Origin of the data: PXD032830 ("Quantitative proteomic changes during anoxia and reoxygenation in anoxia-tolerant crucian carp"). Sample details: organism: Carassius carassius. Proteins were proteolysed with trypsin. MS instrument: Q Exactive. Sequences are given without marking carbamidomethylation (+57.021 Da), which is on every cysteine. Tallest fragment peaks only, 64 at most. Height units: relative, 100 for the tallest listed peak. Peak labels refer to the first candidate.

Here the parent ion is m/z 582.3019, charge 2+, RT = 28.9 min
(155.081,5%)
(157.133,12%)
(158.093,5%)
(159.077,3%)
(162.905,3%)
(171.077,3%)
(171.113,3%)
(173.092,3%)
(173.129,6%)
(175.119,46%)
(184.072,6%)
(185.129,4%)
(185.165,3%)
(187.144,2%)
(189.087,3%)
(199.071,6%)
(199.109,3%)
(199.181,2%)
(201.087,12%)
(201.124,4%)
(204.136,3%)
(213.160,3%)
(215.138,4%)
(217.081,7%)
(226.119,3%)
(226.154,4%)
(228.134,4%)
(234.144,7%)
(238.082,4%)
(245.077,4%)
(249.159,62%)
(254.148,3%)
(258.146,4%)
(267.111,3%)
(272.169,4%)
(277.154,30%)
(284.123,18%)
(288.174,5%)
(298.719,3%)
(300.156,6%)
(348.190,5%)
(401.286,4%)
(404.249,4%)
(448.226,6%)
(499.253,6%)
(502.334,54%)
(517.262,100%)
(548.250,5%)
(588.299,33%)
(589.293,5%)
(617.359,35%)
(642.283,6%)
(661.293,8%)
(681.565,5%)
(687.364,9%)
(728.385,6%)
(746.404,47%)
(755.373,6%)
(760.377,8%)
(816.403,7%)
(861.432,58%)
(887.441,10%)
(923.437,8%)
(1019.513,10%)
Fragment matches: 234.144 (y2), 517.262 (y5), 588.299 (y6), 687.364 (y7), 816.403 (y8), 887.441 (y9), 277.154 (b2), 348.190 (b3), 499.253 (y5-H2O), 249.159 (a2), 226.119 (int. APG), 284.123 (int. PGE), 300.156 (int. AEV)
First choice: YLAEVAPGESK - near certain, 99%
Monoisotopic mass: 1162.5870 Da | Precursor error: +1.9 ppm | Matched intensity: 39% | Precursor neutral mass: 1162.589 Da